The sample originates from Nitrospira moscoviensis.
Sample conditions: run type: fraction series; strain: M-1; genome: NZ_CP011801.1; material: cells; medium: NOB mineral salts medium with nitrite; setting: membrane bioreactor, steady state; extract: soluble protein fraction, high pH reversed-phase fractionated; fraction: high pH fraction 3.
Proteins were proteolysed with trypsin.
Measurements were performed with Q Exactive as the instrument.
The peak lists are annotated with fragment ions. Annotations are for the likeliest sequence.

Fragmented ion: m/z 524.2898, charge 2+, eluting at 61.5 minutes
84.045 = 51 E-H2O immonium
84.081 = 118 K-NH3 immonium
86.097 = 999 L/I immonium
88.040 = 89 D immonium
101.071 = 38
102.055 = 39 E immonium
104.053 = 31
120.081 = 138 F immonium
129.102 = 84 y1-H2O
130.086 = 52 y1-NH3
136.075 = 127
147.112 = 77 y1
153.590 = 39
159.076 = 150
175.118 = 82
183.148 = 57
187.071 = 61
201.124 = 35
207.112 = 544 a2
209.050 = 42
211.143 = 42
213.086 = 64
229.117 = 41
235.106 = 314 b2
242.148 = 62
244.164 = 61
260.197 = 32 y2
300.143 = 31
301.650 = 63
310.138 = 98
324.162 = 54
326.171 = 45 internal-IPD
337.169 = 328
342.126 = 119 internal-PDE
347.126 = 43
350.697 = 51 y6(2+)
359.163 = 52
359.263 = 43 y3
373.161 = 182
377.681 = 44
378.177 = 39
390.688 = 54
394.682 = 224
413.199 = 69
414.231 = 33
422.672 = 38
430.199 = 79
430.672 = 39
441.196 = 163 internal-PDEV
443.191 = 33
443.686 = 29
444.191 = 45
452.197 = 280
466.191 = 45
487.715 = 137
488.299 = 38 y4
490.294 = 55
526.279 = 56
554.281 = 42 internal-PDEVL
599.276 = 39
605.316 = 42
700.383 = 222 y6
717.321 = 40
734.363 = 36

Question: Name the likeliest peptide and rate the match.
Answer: SFIPDEVLK (0.99)

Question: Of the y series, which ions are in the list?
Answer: y1, y2, y3, y4 and y6.

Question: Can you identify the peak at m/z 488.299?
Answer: m/z 488.299 is labelled y4, which refers to the last 4 residues (EVLK), charge 1+.

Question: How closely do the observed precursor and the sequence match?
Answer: Theory gives m/z 524.2897; the error is then +0.2 ppm.